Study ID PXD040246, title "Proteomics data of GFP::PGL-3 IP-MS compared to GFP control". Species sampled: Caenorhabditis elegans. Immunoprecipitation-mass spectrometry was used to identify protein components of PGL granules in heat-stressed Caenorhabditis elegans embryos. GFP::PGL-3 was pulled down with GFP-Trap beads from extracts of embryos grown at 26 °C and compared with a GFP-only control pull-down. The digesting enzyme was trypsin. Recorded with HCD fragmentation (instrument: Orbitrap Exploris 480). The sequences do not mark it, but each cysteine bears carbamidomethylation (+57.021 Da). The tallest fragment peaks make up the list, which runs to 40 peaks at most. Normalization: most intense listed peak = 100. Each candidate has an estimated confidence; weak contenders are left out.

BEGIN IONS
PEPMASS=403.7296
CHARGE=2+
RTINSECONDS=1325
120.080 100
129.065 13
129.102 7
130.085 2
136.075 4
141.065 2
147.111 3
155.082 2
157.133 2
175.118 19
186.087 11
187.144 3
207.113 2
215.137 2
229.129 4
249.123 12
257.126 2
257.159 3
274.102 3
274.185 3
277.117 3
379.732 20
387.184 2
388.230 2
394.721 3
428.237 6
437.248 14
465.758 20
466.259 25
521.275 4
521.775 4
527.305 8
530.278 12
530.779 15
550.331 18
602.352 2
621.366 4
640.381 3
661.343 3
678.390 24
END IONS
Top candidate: GAGALYVR (prob. 99%)
Chemical formula: C36H59N11O10
Precursor mass error: +0.0 ppm
Bonds covered: 6 of 7
Protein's organism: Caenorhabditis elegans
Order taken from the database: G1-A2
Assigned peaks: y6 = 678.390; y1 = 175.118; y4 = 550.331; y3 = 437.248; b2 = 129.065; b3 = 186.087; a4 = 229.129; imm(Y) = 136.075; y5 = 621.366; p-H2O++ = 394.721; y2 = 274.185; y2-NH3 = 257.159; b4 = 257.126